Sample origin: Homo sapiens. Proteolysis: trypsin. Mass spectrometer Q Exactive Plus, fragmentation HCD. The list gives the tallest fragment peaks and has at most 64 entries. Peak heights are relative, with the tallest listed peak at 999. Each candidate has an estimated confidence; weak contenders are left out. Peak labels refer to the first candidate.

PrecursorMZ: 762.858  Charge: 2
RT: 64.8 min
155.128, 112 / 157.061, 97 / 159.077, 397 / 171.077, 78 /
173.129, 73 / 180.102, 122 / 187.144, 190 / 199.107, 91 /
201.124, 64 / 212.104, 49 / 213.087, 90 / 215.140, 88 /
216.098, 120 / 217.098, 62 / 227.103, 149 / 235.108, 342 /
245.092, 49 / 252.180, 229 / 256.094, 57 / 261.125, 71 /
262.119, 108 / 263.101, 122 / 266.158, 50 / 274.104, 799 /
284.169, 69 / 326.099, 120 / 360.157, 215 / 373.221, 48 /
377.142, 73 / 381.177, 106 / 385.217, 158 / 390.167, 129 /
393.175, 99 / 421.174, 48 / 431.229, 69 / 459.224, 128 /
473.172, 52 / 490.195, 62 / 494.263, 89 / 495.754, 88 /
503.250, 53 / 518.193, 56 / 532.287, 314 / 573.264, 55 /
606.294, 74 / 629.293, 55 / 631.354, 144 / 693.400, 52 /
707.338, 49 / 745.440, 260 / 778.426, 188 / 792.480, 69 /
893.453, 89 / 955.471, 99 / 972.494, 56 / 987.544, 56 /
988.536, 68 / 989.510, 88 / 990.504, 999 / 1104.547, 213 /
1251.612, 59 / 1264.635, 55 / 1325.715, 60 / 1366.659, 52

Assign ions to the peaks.
155.128 y(1) | 284.169 y(2) | 385.217 y(3) | 532.287 y(4) | 631.354 y(5) | 778.426 y(6) | 893.453 y(7) | 990.504 y(8) | 495.754 y(8)²⁺ | 1104.547 y(9) | 1251.612 y(10) | 1366.659 y(11) | 159.077 b(2) | 274.104 b(3) | 421.174 b(4) | 266.158 y(2)-H2O | 972.494 y(8)-H2O | 256.094 b(3)-H2O | 518.193 b(5)-NH3 | 393.175 a(4) | 212.104 internal NP | 213.087 internal PD | 235.108 internal DF-CO | 262.119 internal FN | 263.101 internal DF | 360.157 internal PDF | 459.224 internal PDFV | 606.294 internal PDFVF | 707.338 internal PDFVFT

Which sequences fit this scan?
SADFNPDFVFTEK[Label:13C(6)15N(2)] - firm, 99%

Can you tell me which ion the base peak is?
The ion observed at m/z 990.504 is y(8). It represents the last 8 residues (PDFVFTEK), charge 1+.

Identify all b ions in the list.
b2, b3 and b4.

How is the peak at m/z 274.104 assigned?
m/z 274.104 is assigned as b(3), that is, the first 3 residues (SAD), charge 1+.

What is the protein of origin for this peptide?
Probable ATP-dependent RNA helicase DDX27 (DDX27, Q96GQ7), residues 48 to 60.